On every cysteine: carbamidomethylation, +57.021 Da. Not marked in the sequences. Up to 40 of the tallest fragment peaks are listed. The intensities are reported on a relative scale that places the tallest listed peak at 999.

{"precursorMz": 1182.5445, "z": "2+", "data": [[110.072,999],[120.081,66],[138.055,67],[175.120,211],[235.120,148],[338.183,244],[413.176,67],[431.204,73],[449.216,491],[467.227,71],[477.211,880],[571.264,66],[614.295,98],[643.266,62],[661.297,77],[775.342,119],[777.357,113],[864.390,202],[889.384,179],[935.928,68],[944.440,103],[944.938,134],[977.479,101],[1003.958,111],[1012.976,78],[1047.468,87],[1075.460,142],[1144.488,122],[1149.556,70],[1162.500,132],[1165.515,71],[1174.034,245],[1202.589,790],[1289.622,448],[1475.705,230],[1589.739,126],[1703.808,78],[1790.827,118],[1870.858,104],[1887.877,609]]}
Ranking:
  LN[Ammonia-loss]EHPSNNWSPQLSYFEYR | likely
Neutral mass: 2363.074 Da
Peaks accounted for:
* 110.072 = imm(H)
* 120.081 = imm(F)
* 175.120 = y1
* 235.120 = HP internal
* 338.183 = y2
* 413.176 = PSNN internal
* 449.216 = y3-H2O
* 467.227 = y3
* 477.211 = b4
* 614.295 = y4
* 661.297 = b6
* 775.342 = b7
* 777.357 = y5
* 864.390 = y6
* 889.384 = b8
* 935.928 = y15-NH3++
* 944.440 = y15++
* 944.938 = y15++ isotope
* 977.479 = y7
* 1003.958 = y16-H2O++
* 1012.976 = y16++
* 1047.468 = a9
* 1075.460 = b9
* 1144.488 = b10-H2O
* 1162.500 = b10
* 1174.034 = precursor-NH3++
* 1202.589 = y9
* 1289.622 = y10
* 1475.705 = y11
* 1589.739 = y12
* 1790.827 = y14
* 1870.858 = y15-NH3
* 1887.877 = y15

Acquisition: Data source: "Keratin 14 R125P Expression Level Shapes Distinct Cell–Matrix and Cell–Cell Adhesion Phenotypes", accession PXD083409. Derived from Homo sapiens. Recorded for this sample: material: integrin adhesion complexes from keratinocytes; time: 72 h culture; extract: DTBP-crosslinked integrin adhesion complex isolation, in-gel trypsin digestion. Enzyme: trypsin. Spectrometer: Q Exactive HF.